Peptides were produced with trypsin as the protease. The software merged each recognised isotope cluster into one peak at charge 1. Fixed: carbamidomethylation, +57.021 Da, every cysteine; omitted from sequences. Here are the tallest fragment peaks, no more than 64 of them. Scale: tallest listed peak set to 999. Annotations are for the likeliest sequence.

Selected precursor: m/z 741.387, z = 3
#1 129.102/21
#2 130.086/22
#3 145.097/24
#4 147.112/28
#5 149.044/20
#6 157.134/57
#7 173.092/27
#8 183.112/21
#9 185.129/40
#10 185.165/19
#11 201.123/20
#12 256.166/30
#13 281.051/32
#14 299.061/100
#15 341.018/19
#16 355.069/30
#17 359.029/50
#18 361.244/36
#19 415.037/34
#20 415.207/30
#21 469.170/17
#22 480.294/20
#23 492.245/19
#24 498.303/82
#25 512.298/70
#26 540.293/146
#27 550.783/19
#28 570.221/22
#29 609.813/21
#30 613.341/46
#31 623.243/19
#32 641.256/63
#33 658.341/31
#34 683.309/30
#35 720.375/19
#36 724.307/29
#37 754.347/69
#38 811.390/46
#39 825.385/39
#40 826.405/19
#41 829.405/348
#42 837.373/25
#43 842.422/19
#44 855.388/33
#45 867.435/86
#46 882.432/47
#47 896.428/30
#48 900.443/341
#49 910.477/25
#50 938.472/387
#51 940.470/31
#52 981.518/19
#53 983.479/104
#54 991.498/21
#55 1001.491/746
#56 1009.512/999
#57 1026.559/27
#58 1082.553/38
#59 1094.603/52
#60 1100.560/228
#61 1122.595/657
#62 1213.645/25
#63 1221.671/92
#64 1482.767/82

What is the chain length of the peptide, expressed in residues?
21 residues in total.

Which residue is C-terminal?
K, that is, lysine.

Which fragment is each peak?
147.11: y1; 361.24: y3; 498.30: y4; 829.41: y7; 415.21: y7(2+); 900.44: y8; 1001.49: y9; 1100.56: y10; 550.78: y10(2+); 1213.65: y11; 185.13: b2; 256.17: b3; 540.29: b5; 867.44: b8; 938.47: b9; 1009.51: b10; 1122.60: b11; 1221.67: b12; 129.10: y1-18; 130.09: y1-17; 480.29: y4-18; 811.39: y7-18; 882.43: y8-18; 983.48: y9-18; 492.25: y9-18(2+); 1082.55: y10-18; 991.50: b10-18; 157.13: a2; 512.30: a5; 910.48: a9; 981.52: a10; 1094.60: a11; 145.10: internal TA-28; 173.09: internal TA; 183.11: internal VT-18; 201.12: internal VT; 469.17: internal SEDH

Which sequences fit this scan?
* ALAFHPTEAALVTASEDHTLK: 0.99

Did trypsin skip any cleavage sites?
It has none.

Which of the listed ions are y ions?
y1, y3, y4, y7, y8, y9, y10 and y11.

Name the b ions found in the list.
b2, b3, b5, b8, b9, b10, b11 and b12.

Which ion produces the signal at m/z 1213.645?
m/z 1213.645 = y11; the last 11 residues (LVTASEDHTLK), charge 1+.